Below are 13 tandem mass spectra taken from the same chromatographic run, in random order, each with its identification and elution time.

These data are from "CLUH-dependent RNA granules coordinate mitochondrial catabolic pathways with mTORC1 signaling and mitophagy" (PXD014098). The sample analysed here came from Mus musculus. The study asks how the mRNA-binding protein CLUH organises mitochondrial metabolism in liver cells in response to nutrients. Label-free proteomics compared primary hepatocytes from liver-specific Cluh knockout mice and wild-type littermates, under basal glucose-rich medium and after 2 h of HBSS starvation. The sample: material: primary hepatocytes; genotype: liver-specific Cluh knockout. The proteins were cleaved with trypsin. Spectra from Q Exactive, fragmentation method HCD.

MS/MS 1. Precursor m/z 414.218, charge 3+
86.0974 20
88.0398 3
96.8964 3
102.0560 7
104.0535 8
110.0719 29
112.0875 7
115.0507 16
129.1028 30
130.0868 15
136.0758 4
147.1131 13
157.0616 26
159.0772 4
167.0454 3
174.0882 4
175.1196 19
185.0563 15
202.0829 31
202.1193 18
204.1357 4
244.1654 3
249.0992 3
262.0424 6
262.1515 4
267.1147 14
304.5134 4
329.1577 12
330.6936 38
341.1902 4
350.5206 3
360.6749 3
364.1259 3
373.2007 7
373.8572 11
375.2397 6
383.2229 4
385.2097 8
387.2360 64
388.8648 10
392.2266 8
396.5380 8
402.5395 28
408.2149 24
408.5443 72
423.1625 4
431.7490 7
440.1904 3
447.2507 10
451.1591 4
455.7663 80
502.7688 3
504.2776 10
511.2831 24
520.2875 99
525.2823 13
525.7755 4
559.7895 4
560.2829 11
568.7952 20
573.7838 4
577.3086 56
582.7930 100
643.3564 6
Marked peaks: 520.29 is y8++, 455.77 is y7++, 408.54 is p-NH3+++, 387.24 is y6++, 577.31 is y9++, 330.69 is y5++, 202.08 is b2, 110.07 is Imm-H, 408.21 is p-H2O+++, 511.28 is y8-H2O++, 86.10 is Imm-L/I, 568.80 is y9-NH3++, 175.12 is y1, 185.06 is b2-NH3, 504.28 is y4, 447.25 is y7-NH3++, 385.21 is y9+++, 112.09 is Imm-R-NH3, 102.06 is Imm-E, 375.24 is y3, 643.36 is y5-NH3, 262.15 is y2, 174.09 is a2, 451.16 is b4-NH3, 360.67 is b6-NH3++
Ranked matches: {"SNEHIRELSR": "99%"}
tR = 22.5 min

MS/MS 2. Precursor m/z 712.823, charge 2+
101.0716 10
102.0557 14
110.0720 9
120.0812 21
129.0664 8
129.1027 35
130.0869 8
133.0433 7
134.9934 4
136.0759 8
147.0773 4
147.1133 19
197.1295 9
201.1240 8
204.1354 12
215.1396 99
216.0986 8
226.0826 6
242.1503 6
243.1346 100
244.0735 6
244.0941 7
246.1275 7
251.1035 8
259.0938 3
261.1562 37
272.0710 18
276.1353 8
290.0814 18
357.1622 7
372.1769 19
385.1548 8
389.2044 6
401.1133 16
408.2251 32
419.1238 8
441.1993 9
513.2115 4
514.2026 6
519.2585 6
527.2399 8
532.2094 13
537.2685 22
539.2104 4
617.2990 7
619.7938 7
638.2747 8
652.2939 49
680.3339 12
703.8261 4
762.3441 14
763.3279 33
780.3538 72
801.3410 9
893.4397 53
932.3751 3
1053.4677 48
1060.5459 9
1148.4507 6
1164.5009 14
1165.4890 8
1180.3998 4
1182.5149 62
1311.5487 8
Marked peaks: 243.13 is b2, 215.14 is a2, 780.35 is y7, 1182.51 is y10, 893.44 is y8, 652.29 is y6, 1053.47 is y9, 261.16 is y3, 129.10 is y1-H2O, 763.33 is y7-NH3, 408.23 is y4, 537.27 is y5, 120.08 is Imm-F, 147.11 is y1, 372.18 is b3, 290.08 is int EC[Carbamidomethyl], 272.07 is int EC[Carbamidomethyl]-H2O, 401.11 is int EEC[Carbamidomethyl]-H2O, 102.06 is Imm-E, 1164.50 is b9, 762.34 is y7-H2O, 532.21 is b4, 204.14 is y2, 101.07 is Imm-Q, 130.09 is y1-NH3, 1165.49 is y10-NH3, 216.10 is int QD-CO, 1311.55 is y11, 527.24 is y9++, 419.12 is int EEC[Carbamidomethyl], 133.04 is Imm-C(cam), 244.09 is int QD, 514.20 is b4-H2O, 242.15 is int IQ, 519.26 is y5-H2O, 259.09 is int EE
Ranked matches: {"LEEC[Carbamidomethyl]IQDEFGGK": "99%"}
tR = 91.7 min

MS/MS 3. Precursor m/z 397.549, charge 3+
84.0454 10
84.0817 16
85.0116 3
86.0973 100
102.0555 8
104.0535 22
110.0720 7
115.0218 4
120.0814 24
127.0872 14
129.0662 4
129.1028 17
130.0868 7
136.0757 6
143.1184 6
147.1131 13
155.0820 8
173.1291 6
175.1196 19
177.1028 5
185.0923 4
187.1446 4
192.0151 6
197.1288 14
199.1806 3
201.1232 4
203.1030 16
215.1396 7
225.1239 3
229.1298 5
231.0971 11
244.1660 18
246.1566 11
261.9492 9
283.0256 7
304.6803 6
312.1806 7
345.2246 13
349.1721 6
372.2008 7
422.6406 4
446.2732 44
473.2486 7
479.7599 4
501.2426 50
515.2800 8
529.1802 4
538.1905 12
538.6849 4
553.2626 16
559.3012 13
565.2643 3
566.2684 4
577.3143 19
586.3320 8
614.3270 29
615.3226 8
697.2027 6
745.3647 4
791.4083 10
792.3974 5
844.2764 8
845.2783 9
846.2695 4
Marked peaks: 86.10 is Imm-L/I, 501.24 is b5, 446.27 is y4, 614.33 is b6, 104.05 is Imm-M, 577.31 is y5, 175.12 is y1, 345.22 is y3, 559.30 is y5-H2O, 246.16 is y2, 84.05 is Imm-E-H2O, 102.06 is Imm-E, 586.33 is a6, 372.20 is b4, 473.25 is b9++, 173.13 is int TV-CO, 229.13 is y2-NH3, 745.36 is b7, 201.12 is int TV
Ranked matches: {"RASGELMTVAR": "99%"}
tR = 49.0 min

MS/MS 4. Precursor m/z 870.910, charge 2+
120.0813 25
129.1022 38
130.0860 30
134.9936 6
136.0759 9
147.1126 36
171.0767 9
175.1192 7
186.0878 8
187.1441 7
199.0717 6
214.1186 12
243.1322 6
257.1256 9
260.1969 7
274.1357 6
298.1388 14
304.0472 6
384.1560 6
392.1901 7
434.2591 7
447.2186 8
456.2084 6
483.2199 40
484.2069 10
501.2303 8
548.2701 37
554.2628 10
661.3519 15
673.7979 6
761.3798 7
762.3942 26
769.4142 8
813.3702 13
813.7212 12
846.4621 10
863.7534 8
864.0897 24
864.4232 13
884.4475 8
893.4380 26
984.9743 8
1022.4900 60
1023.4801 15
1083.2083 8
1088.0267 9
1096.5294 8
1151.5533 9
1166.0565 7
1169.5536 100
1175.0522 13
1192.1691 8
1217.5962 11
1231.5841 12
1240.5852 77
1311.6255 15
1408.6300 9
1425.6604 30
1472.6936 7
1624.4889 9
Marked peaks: 1169.55 is y10, 1240.59 is y11, 1022.49 is y9, 483.22 is b5-H2O, 129.10 is y1-H2O, 548.27 is y5, 147.11 is y1, 130.09 is y1-NH3, 1425.66 is y13, 893.44 is y8, 762.39 is y7, 120.08 is Imm-F, 661.35 is y6, 1311.63 is y12, 298.14 is b3-H2O, 214.12 is int VN, 554.26 is b6-H2O, 484.21 is b5-NH3, 257.13 is int NAA, 1408.63 is y13-NH3, 447.22 is y4, 186.09 is int NA, 501.23 is b5, 199.07 is b2-H2O
Ranked matches: {"ESVNAAFEMTLTEGNK": "99%"}
Apparently also in the isolation window: LQRELEDATETADAMNREVSSLK, charge 3, m/z 869.43; its peaks: 260.20 is y2, 434.26 is y4, 769.41 is b6, 884.45 is b7, 1472.69 is b13
tR = 132.6 min

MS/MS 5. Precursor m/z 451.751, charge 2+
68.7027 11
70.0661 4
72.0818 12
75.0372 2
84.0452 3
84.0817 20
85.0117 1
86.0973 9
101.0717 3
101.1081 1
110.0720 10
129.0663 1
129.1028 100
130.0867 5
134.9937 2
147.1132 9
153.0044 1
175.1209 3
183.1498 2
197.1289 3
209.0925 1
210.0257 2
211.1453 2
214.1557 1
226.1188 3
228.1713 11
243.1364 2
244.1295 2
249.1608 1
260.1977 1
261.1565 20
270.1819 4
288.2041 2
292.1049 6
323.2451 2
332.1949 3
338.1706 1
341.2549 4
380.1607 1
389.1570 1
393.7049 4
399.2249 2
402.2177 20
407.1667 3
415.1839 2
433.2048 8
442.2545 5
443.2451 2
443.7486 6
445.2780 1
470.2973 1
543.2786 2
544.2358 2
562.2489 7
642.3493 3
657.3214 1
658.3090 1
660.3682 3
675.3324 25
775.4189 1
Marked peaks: 675.33 is y5, 84.08 is Imm-K-NH3, 72.08 is Imm-V, 228.17 is b2, 86.10 is Imm-L/I, 433.20 is y3, 562.25 is y4, 341.25 is b3, 175.12 is y1, 84.05 is Imm-E-H2O, 211.15 is b2-NH3, 323.25 is b3-H2O, 544.24 is y4-H2O, 101.11 is a1, 338.17 is y5++, 658.31 is y5-NH3, 657.32 is y5-H2O, 470.30 is b4
Ranked matches: {"KVLEEER": "90%"}
tR = 31.8 min

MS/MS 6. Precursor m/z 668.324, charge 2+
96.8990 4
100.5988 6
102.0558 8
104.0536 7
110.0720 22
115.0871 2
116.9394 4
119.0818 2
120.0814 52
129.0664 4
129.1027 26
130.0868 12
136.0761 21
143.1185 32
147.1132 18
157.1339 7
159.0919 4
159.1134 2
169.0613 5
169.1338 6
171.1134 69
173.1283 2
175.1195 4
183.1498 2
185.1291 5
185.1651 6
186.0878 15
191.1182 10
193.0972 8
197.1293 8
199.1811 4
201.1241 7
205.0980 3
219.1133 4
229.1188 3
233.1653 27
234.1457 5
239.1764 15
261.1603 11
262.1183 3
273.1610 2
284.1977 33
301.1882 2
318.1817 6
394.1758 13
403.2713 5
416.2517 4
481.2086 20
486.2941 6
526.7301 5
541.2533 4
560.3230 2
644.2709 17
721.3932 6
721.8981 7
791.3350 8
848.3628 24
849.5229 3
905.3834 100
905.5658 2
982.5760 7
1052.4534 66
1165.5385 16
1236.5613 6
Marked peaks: 905.38 is y8, 171.11 is b2, 1052.45 is y9, 120.08 is Imm-F, 284.20 is b3, 143.12 is a2, 233.17 is int LF-CO, 129.10 is y1-H2O, 848.36 is y7, 136.08 is Imm-Y, 481.21 is y4, 147.11 is y1, 644.27 is y5, 1165.54 is y10, 394.18 is y3, 130.09 is y1-NH3, 261.16 is int LF, 791.34 is y6, 157.13 is int AL-CO, 318.18 is int LFG, 234.15 is y2, 185.13 is int AL, 526.73 is y9++, 205.10 is int FG, 262.12 is int FGG
Ranked matches: {"VALFGGFYSC[Carbamidomethyl]SK": "99%"}
tR = 140.1 min

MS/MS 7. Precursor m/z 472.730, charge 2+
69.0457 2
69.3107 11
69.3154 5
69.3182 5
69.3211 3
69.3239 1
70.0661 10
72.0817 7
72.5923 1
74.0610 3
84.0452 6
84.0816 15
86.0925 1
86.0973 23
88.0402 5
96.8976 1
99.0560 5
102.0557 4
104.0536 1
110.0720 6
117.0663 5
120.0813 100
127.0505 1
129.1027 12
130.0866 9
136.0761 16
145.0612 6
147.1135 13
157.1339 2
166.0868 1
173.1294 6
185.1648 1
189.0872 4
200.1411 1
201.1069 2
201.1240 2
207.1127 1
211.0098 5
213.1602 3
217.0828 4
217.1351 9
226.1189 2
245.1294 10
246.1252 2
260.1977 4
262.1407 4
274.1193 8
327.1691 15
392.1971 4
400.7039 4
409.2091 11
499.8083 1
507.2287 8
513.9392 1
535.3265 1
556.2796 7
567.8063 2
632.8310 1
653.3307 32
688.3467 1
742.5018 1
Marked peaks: 120.08 is Imm-F, 653.33 is y5, 84.08 is Imm-K-NH3, 327.17 is y5++, 147.11 is y1, 129.10 is y1-H2O, 409.21 is y3, 70.07 is Imm-P, 245.13 is int FP, 130.09 is y1-NH3, 217.14 is int FP-CO, 274.12 is b3-H2O, 507.23 is int PFFD, 556.28 is y4, 145.06 is b2, 88.04 is Imm-D, 117.07 is a2, 262.14 is y2, 400.70 is y6++, 392.20 is int FPF, 127.05 is b2-H2O
Ranked matches: {"GSFPFFDK": "99%"}
tR = 134.5 min

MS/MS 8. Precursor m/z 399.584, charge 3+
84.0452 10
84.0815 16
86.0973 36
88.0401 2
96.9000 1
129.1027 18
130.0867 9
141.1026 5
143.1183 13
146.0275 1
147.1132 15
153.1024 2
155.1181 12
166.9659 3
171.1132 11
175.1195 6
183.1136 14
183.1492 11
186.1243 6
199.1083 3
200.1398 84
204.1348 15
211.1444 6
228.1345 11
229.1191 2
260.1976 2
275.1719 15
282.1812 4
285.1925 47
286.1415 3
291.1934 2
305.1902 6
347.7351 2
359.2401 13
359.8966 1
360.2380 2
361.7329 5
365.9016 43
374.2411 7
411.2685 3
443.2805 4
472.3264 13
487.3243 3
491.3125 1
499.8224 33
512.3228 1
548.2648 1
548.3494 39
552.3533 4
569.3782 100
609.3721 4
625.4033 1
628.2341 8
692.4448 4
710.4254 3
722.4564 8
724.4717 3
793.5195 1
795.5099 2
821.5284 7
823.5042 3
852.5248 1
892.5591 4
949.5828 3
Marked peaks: 365.90 is y10+++, 548.35 is y10++, 86.10 is Imm-L/I, 499.82 is y9++, 129.10 is y1-H2O, 84.08 is Imm-K-NH3, 147.11 is y1, 204.13 is y2, 275.17 is y3, 171.11 is a2, 228.13 is int VAG, 84.05 is Imm-E-H2O, 130.09 is y1-NH3, 722.46 is int PIRLEL, 374.24 is y4, 186.12 is y2-H2O, 609.37 is int PIRLE, 443.28 is y8++, 487.32 is y5, 710.43 is b6, 823.50 is b7, 199.11 is b2, 795.51 is a7, 291.19 is b5++, 512.32 is int IRLE, 491.31 is y9-NH3++
Ranked matches: {"TPIRLELVAGK": "99%"}
tR = 100.6 min

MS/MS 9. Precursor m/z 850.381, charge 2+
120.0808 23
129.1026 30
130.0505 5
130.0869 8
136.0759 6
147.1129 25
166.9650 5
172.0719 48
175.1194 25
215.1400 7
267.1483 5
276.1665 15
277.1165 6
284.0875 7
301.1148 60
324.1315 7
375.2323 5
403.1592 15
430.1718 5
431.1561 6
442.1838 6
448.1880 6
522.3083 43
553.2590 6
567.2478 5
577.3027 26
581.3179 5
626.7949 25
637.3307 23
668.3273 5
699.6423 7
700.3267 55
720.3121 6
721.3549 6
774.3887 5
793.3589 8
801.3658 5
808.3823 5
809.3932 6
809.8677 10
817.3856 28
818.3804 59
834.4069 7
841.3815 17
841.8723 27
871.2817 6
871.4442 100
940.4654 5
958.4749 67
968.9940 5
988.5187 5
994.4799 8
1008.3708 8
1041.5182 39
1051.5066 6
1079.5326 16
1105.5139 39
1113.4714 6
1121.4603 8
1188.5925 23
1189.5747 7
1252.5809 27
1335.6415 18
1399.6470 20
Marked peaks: 871.44 is y7, 958.47 is y8, 301.11 is b3, 818.38 is p-CH4SO++, 700.33 is y11++, 172.07 is b2, 522.31 is y4, 1105.51 is y9, 1041.52 is y9-CH4SO, 841.87 is p-NH3++, 1252.58 is y10, 175.12 is y1, 626.79 is y10++, 637.33 is y5, 120.08 is Imm-F, 1399.65 is y11, 1335.64 is y11-CH4SO, 841.38 is p-H2O++, 276.17 is y2, 793.36 is y13++, 284.09 is b3-NH3, 431.16 is b4-NH3, 277.12 is int EF, 553.26 is y9++, 448.19 is b4, 668.33 is y11-CH4SO++, 940.47 is y8-H2O, 774.39 is y6, 430.17 is b4-H2O, 375.23 is y3
Ranked matches: {"NGEFFM[Oxidation]SPHDFVTR": "99%"}
tR = 111.2 min

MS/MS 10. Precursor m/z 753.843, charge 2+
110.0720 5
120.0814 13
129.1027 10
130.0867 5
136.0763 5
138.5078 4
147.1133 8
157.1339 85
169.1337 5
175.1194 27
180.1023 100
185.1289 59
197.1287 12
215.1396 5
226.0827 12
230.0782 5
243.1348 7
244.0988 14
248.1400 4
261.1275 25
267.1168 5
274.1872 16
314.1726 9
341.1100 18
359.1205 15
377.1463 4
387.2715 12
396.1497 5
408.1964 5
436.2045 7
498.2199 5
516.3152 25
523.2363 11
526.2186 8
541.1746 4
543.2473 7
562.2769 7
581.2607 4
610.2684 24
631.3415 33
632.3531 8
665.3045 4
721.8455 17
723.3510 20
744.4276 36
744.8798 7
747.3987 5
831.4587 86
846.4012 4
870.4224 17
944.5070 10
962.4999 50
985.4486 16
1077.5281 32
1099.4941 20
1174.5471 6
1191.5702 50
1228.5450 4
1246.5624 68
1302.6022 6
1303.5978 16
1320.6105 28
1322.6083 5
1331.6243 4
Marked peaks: 1246.56 is y11, 261.13 is b2, 610.27 is y6, 1099.49 is y10, 723.35 is y7, 721.85 is p-CH4SO++, 870.42 is y8, 985.45 is y9, 120.08 is Imm-F, 197.13 is b2-CH4SO, 523.24 is y5, 129.10 is y1-H2O, 147.11 is y1, 436.20 is y4, 130.09 is y1-NH3, 408.20 is b3, 1228.55 is y11-H2O, 377.15 is int FND
Ranked matches: {"LM[Oxidation]FNDFLSSSSDK": "99%"}
tR = 138.0 min

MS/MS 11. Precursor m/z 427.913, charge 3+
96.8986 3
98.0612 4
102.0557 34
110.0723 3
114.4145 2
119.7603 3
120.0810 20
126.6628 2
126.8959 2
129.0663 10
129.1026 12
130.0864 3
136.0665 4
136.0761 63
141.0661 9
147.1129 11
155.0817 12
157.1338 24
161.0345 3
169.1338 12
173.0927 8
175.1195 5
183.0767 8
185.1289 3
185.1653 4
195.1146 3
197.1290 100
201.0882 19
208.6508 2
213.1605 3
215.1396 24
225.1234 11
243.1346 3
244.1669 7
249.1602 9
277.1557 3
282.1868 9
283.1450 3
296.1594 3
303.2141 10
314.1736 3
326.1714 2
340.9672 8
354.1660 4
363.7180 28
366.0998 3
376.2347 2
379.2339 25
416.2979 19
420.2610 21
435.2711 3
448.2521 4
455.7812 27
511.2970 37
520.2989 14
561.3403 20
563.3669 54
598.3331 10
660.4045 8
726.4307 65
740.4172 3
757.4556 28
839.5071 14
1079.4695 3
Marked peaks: 726.43 is y5, 136.08 is Imm-Y, 563.37 is y4, 511.30 is y8-H2O++, 102.06 is a1, 363.72 is y5++, 455.78 is y7++, 215.14 is a2, 157.13 is int AL-CO, 420.26 is y6++, 120.08 is Imm-F, 201.09 is int EA, 416.30 is y3, 520.30 is y8++, 839.51 is y6, 129.10 is y1-H2O, 147.11 is y1, 225.12 is b2-H2O, 303.21 is y2, 249.16 is int LY-CO, 282.19 is y4++, 173.09 is int EA-CO, 183.08 is int EA-H2O, 354.17 is b3-H2O, 277.16 is int LY, 243.13 is b2, 130.09 is y1-NH3, 185.13 is int AL, 296.16 is int LEA-H2O, 314.17 is int LEA, 208.65 is y3++
Ranked matches: {"ELEALYFLRK": "99%"}
tR = 140.7 min

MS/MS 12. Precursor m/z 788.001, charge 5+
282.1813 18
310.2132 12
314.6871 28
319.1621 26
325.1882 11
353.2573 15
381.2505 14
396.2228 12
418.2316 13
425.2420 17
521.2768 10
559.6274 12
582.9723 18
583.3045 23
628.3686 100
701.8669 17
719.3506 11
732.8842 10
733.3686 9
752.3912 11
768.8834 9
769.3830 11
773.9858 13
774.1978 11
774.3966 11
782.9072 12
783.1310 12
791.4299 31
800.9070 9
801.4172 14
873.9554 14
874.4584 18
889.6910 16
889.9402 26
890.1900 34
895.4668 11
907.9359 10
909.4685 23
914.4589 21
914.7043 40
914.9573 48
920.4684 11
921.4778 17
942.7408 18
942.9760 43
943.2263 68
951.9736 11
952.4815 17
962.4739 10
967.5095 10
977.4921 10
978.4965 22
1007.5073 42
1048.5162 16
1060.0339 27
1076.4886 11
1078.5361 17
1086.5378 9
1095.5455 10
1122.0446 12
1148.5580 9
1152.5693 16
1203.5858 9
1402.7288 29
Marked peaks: 628.37 is y6, 1007.51 is y9, 791.43 is y7, 1402.73 is y13, 314.69 is y6++, 1060.03 is y18++, 319.16 is y3, 583.30 is b16+++ M+1, 909.47 is b17++, 978.50 is y17++, 582.97 is b16+++, 282.18 is b3, 874.46 is b16++ M+1, 425.24 is int PLVD, 701.87 is y13++, 1078.54 is y10, 1152.57 is y20++, 1048.52 is b19++, 353.26 is a4, 381.25 is b4, 873.96 is b16++, 418.23 is y4, 396.22 is y7++, 310.21 is int PLV, 1122.04 is b20++, 325.19 is int PNL, 774.40 is y7-NH3, 920.47 is y8, 1095.55 is y19++, 1203.59 is b21++, 1086.54 is y19-H2O++
Ranked matches: {"APLVLEQGLRGTHMENAYDFYKPNLASEYPLVDGK": "99%"}
tR = 169.5 min

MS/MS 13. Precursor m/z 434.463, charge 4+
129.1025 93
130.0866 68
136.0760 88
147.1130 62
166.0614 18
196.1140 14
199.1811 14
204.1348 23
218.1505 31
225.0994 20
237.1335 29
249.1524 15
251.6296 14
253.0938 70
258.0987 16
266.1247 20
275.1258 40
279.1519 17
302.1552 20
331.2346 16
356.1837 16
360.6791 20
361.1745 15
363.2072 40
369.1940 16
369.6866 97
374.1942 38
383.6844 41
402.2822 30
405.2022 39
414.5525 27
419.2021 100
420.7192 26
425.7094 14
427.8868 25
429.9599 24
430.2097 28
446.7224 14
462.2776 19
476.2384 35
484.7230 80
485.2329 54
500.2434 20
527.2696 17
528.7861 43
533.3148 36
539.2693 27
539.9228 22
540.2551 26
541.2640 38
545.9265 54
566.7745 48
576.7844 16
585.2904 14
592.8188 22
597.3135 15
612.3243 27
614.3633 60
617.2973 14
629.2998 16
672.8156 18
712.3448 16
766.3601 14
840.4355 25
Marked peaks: 129.10 is y1-H2O, 136.08 is Imm-Y, 130.09 is y1-NH3, 147.11 is y1, 485.23 is y8++, 545.93 is y13+++, 566.77 is y9++, 383.68 is b6++, 363.21 is y6++, 275.13 is int HH, 374.19 is b3, 476.24 is y8-H2O++, 237.13 is b2, 430.21 is p-NH3++++, 612.32 is y5, 420.72 is y7++, 840.44 is y7, 429.96 is p-H2O++++, 204.13 is y2, 500.24 is y12+++, 302.16 is b5++, 266.12 is int HQ, 672.82 is y11-NH3++, 356.18 is b3-H2O, 249.15 is y4++, 766.36 is b6, 617.30 is y10++, 251.63 is b4++, 585.29 is b5-H2O
Ranked matches: {"VHHQTYEDIDRHGK": "99%"}
tR = 16.3 min